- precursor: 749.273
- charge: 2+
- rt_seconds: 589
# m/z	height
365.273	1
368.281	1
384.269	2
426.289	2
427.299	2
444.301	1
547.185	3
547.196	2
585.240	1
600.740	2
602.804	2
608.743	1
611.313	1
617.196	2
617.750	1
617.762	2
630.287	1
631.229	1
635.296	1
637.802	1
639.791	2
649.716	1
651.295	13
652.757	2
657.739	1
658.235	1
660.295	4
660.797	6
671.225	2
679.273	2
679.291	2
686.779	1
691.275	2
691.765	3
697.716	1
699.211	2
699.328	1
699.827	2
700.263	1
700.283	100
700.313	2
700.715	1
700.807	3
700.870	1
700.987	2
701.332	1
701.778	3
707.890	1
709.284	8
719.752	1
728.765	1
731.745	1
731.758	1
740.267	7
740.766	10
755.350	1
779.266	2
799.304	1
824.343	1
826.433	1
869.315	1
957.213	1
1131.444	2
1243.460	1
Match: unidentified

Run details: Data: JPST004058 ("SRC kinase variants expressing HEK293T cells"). In terms of species, the sample is from Homo sapiens. Enzyme: trypsin.